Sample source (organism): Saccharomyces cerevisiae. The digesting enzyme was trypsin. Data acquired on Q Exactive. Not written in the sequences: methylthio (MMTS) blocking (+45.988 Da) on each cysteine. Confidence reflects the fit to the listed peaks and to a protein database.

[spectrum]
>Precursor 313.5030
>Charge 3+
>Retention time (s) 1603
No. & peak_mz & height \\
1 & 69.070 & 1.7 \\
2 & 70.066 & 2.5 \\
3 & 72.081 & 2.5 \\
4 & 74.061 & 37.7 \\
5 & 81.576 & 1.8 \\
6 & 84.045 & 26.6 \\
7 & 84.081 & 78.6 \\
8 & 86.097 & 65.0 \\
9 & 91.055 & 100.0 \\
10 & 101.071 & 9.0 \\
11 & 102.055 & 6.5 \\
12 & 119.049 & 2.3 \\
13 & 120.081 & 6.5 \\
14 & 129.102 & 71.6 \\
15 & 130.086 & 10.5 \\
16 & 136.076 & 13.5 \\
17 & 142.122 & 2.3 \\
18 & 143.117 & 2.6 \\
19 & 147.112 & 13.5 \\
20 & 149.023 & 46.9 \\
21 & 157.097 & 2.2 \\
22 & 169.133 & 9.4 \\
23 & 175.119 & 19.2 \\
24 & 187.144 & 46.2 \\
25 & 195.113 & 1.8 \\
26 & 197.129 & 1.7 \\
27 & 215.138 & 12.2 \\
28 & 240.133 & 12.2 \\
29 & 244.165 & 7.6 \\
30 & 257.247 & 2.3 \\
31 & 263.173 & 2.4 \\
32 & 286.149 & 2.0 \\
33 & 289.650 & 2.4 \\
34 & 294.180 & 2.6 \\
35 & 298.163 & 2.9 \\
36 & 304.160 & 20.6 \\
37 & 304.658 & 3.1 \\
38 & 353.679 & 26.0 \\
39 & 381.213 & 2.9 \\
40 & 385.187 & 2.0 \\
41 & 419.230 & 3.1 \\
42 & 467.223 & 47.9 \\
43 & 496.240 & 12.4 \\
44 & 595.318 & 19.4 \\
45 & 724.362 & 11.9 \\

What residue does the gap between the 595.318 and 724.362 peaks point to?
The peaks are 129.044 apart, matching glutamate (E) with residue mass 129.043.

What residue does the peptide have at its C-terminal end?
Residue: arginine (R).

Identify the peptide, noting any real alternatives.
TIEKYER [secure]

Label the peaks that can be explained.
  74.061 a1
  84.045 imm E-H2O
  84.081 imm K-NH3
  86.097 imm L/I
  102.055 imm E
  136.076 imm Y
  175.119 y1
  187.144 a2
  197.129 b2-H2O
  215.138 b2
  286.149 y2-H2O
  289.650 y4-NH3++
  298.163 y4++
  304.160 y2
  353.679 y5-H2O++
  419.230 y6++
  467.223 y3
  595.318 y4
  724.362 y5

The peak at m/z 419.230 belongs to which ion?
The peak at m/z 419.230 is the ion y6++, which here means the last 6 residues (IEKYER), charge 2+.

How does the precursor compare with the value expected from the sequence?
m/z calculated: 313.5029. Resulting error: +0.3 ppm.

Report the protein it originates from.
Eukaryotic peptide chain release factor GTP-binding subunit (SUP35, P05453), residues 291 to 297.

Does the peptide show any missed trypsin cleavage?
Total missed: 1 (after K4).